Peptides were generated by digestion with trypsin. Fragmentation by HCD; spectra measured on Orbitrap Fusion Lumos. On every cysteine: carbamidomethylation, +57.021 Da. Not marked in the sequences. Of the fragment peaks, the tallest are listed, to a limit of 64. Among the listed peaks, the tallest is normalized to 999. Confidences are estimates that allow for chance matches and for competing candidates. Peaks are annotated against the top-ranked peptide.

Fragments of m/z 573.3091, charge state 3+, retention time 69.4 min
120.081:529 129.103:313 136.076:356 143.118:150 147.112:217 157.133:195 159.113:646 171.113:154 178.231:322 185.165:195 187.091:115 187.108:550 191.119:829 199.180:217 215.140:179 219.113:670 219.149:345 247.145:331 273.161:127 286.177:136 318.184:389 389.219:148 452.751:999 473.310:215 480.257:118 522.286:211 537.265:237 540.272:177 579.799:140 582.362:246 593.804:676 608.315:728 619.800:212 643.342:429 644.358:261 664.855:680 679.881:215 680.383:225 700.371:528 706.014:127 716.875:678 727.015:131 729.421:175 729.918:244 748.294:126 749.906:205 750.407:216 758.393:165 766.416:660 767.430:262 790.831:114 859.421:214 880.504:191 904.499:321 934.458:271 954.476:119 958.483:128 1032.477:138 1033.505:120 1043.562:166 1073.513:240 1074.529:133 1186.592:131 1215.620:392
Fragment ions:
147.112 → y1+ +K
859.421 → y8+
958.483 → y9+ +V
1073.513 → y10+ +D
537.265 → y10++
1186.592 → y11+ +I
593.804 → y11++
643.342 → y12++ +V
716.875 → y13++ +F
766.416 → y14++ +V
187.108 → b2+ +SV
286.177 → b3+ +V
129.103 → y1-H2O+
159.113 → a2+
120.081 → imm(F)
Match: SVVFVIDVSGSMHGRK 0.99
Modifications: none; Chemical formula: C75H124N22O22S; Theoretical neutral mass: 1716.8981 Da; Error: +4.3 ppm; Precursor neutral mass: 1716.905 Da; Order taken from the database: S1-V2, S9-R15